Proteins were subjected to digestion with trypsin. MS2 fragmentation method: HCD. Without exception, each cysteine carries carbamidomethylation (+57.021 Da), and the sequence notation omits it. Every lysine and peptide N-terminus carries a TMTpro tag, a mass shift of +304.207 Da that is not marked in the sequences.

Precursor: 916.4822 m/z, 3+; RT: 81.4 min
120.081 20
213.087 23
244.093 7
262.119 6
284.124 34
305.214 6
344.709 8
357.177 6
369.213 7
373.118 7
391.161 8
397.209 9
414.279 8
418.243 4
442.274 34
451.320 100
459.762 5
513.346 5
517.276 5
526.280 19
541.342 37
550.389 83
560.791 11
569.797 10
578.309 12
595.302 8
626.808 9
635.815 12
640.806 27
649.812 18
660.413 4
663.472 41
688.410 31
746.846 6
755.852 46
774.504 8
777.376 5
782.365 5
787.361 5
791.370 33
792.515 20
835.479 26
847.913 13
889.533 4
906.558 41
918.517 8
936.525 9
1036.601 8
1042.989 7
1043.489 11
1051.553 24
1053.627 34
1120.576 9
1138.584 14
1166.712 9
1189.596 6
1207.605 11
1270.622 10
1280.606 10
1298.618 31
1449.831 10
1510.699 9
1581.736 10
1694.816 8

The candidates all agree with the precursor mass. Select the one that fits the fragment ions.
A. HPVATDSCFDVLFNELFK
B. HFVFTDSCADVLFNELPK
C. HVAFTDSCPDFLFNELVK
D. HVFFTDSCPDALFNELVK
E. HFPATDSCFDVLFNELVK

HVFFTDSCPDALFNELVK, labeled D. Matched b and y ions by option: 2 for A, 14 for B, 14 for C, 28 for D and 13 for E.

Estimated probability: 99%
Peaks accounted for: 451.320 [y1], 550.389 [y2], 663.472 [y3], 792.515 [y4], 906.558 [y5], 1053.627 [y6], 1166.712 [y7], 1449.831 [y10], 442.274 [b1], 541.342 [b2], 688.410 [b3], 344.709 [b3^2+], 835.479 [b4], 418.243 [b4^2+], 936.525 [b5], 1051.553 [b6], 526.280 [b6^2+], 1138.584 [b7], 569.797 [b7^2+], 1298.618 [b8], 649.812 [b8^2+], 1510.699 [b10], 755.852 [b10^2+], 1581.736 [b11], 791.370 [b11^2+], 1694.816 [b12], 847.913 [b12^2+], 1042.989 [b15^2+], 774.504 [y4-H2O], 889.533 [y5-NH3], 1036.601 [y6-NH3], 918.517 [b5-H2O], 459.762 [b5-H2O^2+], 517.276 [b6-H2O^2+], 1120.576 [b7-H2O], 560.791 [b7-H2O^2+], 1280.606 [b8-H2O], 640.806 [b8-H2O^2+], 746.846 [b10-H2O^2+], 782.365 [b11-H2O^2+], 414.279 [a1], 513.346 [a2], 660.413 [a3], 1270.622 [a8], 213.087 [int PD], 244.093 [int NE], 262.119 [int FN], 284.124 [int PDA], 357.177 [int NEL], 373.118 [int CPD], 391.161 [int FNE], 397.209 [int PDAL], 120.081 [immonium F], 305.214 [whole tag], 1043.489 [b15^2+ 13C]